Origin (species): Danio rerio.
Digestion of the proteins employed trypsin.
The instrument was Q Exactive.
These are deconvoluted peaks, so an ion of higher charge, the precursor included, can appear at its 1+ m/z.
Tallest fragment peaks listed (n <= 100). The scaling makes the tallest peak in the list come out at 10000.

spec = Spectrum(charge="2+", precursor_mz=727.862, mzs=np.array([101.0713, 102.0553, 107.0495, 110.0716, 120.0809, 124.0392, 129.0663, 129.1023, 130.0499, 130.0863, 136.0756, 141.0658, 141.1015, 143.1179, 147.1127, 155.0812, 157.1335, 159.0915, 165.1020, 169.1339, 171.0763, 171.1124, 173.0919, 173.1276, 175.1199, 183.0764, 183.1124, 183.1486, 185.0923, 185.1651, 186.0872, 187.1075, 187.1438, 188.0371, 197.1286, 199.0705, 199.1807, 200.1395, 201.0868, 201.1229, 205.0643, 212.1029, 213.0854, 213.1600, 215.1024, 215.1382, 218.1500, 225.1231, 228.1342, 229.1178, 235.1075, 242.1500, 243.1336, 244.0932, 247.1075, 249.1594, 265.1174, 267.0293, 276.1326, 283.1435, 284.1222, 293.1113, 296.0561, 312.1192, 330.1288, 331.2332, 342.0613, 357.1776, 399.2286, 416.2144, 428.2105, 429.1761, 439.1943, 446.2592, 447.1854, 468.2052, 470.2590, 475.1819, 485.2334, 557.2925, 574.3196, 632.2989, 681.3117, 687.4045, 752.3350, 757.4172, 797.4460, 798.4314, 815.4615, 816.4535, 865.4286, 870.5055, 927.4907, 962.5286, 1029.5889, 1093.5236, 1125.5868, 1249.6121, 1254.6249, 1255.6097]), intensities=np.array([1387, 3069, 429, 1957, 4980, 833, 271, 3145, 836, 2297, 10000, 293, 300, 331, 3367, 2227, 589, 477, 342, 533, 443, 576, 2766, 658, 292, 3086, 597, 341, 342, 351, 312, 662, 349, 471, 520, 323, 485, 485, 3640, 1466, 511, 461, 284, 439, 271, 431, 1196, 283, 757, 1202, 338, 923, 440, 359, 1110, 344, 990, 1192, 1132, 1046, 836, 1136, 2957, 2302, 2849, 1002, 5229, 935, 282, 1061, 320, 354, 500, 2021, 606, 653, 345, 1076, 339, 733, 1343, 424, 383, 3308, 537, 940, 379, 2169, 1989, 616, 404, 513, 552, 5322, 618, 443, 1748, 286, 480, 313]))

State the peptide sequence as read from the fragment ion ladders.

Given a precursor m/z of 727.862 and a charge of 2+, the neutral mass equals 1453.709 Da.

From a start of water plus a proton (19.018), the y ions read from the C-terminal end:
y1 147.1127: +128.0949 = K
y2 218.1500: +71.0373 = A
y3 331.2332: +113.0832 = L/I
y4 446.2592: +115.0260 = D
y5 574.3196: +128.0604 = Q
y6 687.4045: +113.0849 = L/I
y7 815.4615: +128.0570 = Q
y8 962.5286: +147.0671 = F
y9 1125.5868: +163.0582 = Y
y10 1254.6249: +129.0381 = E
Gap between the last y ion and the whole peptide (MH+): 200.09 = possibly A + E

From a start of one proton (1.007), the b ions read from the N-terminal end:
b2 201.0868: +200.0795 = possibly A + E
b3 330.1288: +129.0420 = E

Putting the steps together: {200.0795}EYFQLQDLAK. This is not a full sequence. L is written for L/I.

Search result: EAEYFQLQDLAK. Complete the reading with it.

- EA: calculated 200.080, observed 200.0795
Peptide mass: 1453.709 Da (calculated).

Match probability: 0.99
Explained peaks: 147.1127 is y1 +K, 218.1500 is y2 +A, 331.2332 is y3 +L, 446.2592 is y4 +D, 574.3196 is y5 +Q, 687.4045 is y6 +L, 815.4615 is y7 +Q, 962.5286 is y8 +F, 1125.5868 is y9 +Y, 1254.6249 is y10 +E, 201.0868 is b2 +EA, 330.1288 is b3 +E, 129.1023 is y1-H2O, 130.0863 is y1-NH3, 200.1395 is y2-H2O, 201.1229 is y2-NH3, 557.2925 is y5-NH3, 797.4460 is y7-H2O, 798.4314 is y7-NH3, 399.2286 is y7-H2O++, 183.0764 is b2-H2O, 312.1192 is b3-H2O, 475.1819 is b4-H2O, 102.0553 is a1, 173.0919 is a2, 229.1178 is int DL, 242.1500 is int QL, 244.0932 is int QD, 265.1174 is int EY-CO, 276.1326 is int FQ, 293.1113 is int EY, 357.1776 is int LQD, 428.2105 is int QDLA, 439.1943 is int YFQ, 470.2590 is int LQDL, 485.2334 is int QLQD, 101.0713 is imm(Q), 120.0809 is imm(F), 136.0756 is imm(Y)